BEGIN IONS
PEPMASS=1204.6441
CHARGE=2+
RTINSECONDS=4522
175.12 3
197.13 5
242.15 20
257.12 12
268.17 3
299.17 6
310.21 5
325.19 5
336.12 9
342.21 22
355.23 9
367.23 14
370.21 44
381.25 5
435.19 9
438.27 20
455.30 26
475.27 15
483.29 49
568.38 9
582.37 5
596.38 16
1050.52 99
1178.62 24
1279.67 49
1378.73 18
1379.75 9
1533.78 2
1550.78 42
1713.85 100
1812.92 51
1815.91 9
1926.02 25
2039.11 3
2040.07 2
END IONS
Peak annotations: {"y1+": 175.12, "y4+": 475.27, "y9+": 1050.52, "y10+": 1178.62, "y11+": 1279.67, "y12+": 1378.73, "y13+": 1550.78, "y14+": 1713.85, "y15+": 1812.92, "b3+": 242.15, "b4+": 299.17, "b5+": 370.21, "b6+": 483.29, "b7+": 596.38, "a5+": 342.21, "a6+": 455.30, "a7+": 568.38, "int(YD(cam))": 336.12, "int(LGAL)": 355.23, "int(VYD(cam))": 435.19}
Likeliest peptide: GALGALLVYD(cam)VTKPTTFENVSR [fairly high]
PTMs: carbamidomethylation on D10
Theoretical neutral mass: 2407.2747 Da
Precursor mass error: -0.4 ppm
Matched intensity: 83%
Precursor neutral mass: 2407.274 Da
Residues the ladder does not order: G1-L3, P14-E18, N19-S21

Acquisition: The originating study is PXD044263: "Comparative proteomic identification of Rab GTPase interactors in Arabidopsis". The sample derives from Arabidopsis thaliana. Recorded for this sample: strain: Col-0; material: roots; treatment: naphthyl acetic acid; dose: 5 µM; time: 3 days after treatment (17 days growth); medium: 0.3x Murashige and Skoog, 1% sucrose, liquid; extract: anti-GFP co-immunoprecipitation of crosslinked microsomes. Proteins were subjected to digestion with trypsin. Acquisition instrument: Q Exactive.